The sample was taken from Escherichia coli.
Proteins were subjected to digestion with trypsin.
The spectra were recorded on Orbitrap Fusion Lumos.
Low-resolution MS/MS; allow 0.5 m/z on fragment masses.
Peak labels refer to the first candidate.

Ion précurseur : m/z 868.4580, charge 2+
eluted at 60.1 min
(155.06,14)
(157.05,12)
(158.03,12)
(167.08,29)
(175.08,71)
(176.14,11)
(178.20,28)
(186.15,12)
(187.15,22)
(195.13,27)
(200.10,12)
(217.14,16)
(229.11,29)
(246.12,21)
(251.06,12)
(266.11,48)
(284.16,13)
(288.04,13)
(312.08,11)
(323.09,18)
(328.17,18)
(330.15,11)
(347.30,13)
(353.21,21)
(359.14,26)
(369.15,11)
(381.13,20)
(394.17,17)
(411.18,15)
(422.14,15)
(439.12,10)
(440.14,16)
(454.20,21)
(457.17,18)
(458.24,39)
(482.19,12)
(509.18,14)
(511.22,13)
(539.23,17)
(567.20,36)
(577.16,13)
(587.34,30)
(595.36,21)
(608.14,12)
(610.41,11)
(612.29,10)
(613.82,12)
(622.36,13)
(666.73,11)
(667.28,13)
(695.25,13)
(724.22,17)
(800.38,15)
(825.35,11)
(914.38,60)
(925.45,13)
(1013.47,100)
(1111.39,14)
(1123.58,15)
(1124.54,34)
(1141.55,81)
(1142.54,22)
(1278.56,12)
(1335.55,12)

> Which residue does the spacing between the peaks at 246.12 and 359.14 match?
Subtraction gives 113.02, which matches the residue mass of leucine or isoleucine (L/I) (113.08).

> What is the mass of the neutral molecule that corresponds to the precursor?
That works out to 1734.901 Da: (m/z − 1.00728) × 2.

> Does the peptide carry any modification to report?
No reportable modification.

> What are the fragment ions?
y1 +R at 175.08, y2 +A at 246.12, y3 +I at 359.14, y4 +V at 458.24, y5 +E at 587.34, y7 +NV at 800.38, y8 +N at 914.38, y9 +V at 1013.47, y10 +Q at 1141.55, y12 +GH at 1335.55, b3 +LTD at 330.15, b6 +AGH at 595.36, y1-H2O at 157.05, y1-NH3 at 158.03, y2-NH3 at 229.11, y10-H2O at 1123.58, y10-NH3 at 1124.54, b3-H2O at 312.08, b5-H2O at 440.14, b6-H2O at 577.16, a2 at 187.15, a6 at 567.20, a7 at 695.25, b12 or y11 at 1278.56, y10 iso1 at 1142.54

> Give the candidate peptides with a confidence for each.
LTDAGHQVNNVEVIAR
Confidence: 99%
Other contenders: n/a

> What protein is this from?
Murein tetrapeptide carboxypeptidase (ldcA, Q8XDJ8), residues 26 to 41.

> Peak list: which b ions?
b3 and b6.